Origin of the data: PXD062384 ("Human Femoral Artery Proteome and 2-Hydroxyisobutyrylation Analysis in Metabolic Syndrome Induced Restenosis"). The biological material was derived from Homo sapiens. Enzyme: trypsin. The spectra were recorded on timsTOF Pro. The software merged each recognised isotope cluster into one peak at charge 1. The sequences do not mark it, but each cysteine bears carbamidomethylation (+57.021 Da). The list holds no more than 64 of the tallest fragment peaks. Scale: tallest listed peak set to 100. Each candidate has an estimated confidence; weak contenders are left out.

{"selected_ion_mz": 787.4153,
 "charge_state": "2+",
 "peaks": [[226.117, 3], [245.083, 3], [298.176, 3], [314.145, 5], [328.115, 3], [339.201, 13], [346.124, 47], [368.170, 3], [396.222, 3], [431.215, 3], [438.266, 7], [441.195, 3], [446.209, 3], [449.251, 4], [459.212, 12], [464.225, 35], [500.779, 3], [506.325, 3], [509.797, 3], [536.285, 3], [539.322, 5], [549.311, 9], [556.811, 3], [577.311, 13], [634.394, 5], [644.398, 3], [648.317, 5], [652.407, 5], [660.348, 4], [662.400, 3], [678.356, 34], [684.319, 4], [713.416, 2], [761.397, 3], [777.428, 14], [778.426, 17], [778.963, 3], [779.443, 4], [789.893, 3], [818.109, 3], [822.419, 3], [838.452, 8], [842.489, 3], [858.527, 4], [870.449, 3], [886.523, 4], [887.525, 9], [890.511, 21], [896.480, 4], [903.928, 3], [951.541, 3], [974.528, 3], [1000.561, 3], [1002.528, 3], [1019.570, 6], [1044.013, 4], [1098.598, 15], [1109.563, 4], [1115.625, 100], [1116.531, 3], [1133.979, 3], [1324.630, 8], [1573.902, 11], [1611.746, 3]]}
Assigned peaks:
464.225  y4
577.311  y5 +L
678.356  y6 +T
777.428  y7 +V
890.511  y8 +L
509.797  y9++ +Q
1115.625  y10 +P
346.124  b3 +TDE
459.212  b4 +L
684.319  b6 +PQ
896.480  b8 +LV
660.348  y6-H2O
1000.561  y9-H2O
500.779  y9-H2O++
1098.598  y10-NH3
549.311  y10-H2O++
328.115  b3-H2O
441.195  b4-H2O
431.215  a4
226.117  internal PQ
339.201  internal LPQ
449.251  internal TLPH
539.322  internal PQLVT
652.407  internal PQLVTL
What it could be: {"TDELPQLVTLPHPN": "near certain, 99%"}
Modified residues: none; Formula: C70H112N18O23; Monoisotopic mass: 1572.8148 Da; Intensity explained: 68%; Backbone bonds with an ion: 8 of 13; Source protein: Fibronectin (FN1, P02751); Residues: 2082-2095; Peptide ends: one end was not made by the enzyme; Residues whose order the peaks leave open: T1-E3, P11-N14